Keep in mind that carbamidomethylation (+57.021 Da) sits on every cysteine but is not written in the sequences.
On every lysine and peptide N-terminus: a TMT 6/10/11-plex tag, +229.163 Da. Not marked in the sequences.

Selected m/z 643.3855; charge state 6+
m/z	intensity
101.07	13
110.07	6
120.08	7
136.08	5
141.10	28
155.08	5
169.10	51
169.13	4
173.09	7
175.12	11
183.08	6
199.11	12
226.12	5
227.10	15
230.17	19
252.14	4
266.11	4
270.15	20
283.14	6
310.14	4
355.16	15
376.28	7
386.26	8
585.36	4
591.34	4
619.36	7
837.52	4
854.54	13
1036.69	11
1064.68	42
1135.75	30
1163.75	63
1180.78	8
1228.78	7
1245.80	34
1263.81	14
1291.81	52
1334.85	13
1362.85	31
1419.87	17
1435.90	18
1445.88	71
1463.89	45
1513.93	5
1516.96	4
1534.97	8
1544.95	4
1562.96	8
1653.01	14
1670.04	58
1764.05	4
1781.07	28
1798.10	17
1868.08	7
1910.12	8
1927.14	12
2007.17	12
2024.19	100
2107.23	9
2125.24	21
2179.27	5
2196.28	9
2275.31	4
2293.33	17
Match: GVAGALRPLVQATVPATPEQPVLDLKRPFLSR, secure
PTMs: only the fixed ones; Calculated monoisotopic mass: 3854.2664 Da; Error: +0.8 ppm; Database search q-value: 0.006
Ion assignments: 101.07 imm. Q | 120.08 imm. F | 141.10 internal-PA-CO | 155.08 internal-AT-H2O | 169.10 internal-PA | 173.09 internal-AT | 175.12 y(1) | 199.11 internal-TP | 226.12 internal-QP | 227.10 internal-PE | 230.17 intact tag | 252.14 internal-PAT-H2O | 270.15 internal-PAT | 355.16 internal-PEQ | 386.26 b(2) | 585.36 b(5) | 619.36 y(5) | 837.52 b(7)-NH3 | 854.54 b(7) | 1036.69 a(9) | 1064.68 b(9) | 1135.75 a(10) | 1163.75 b(10) | 1228.78 y(8)-NH3 | 1245.80 y(8) | 1263.81 a(11) | 1291.81 b(11) | 1334.85 a(12) | 1362.85 b(12) | 1435.90 a(13) | 1445.88 b(13)-H2O | 1463.89 b(13) | 1534.97 a(14) | 1544.95 b(14)-H2O | 1562.96 b(14) | 1653.01 y(12)-NH3 | 1670.04 y(12) | 1781.07 y(13)-NH3 | 1798.10 y(13) | 1910.12 y(14)-NH3 | 1927.14 y(14) | 2007.17 y(15)-NH3 | 2024.19 y(15) | 2107.23 y(16)-H2O | 2125.24 y(16) | 2179.27 y(17)-NH3 | 2196.28 y(17) | 2275.31 y(18)-H2O | 2293.33 y(18)

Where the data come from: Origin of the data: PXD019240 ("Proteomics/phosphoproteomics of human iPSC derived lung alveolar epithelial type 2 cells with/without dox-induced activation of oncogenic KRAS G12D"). Sampled organism(s): Homo sapiens. Experimental condition: strain: iPSC line with NKX2-1 GFP and SFTPC tdTomato reporters; material: iPSC-derived alveolar epithelial type 2 cells; genotype: doxycycline-inducible KRAS G12D in AAVS1; extract: whole proteome; tmt mix: doxycycline vs vehicle. Digestion was done with trypsin. Mass spectrometer: Q Exactive HF-X. The software merged each recognised isotope cluster into one peak at charge 1.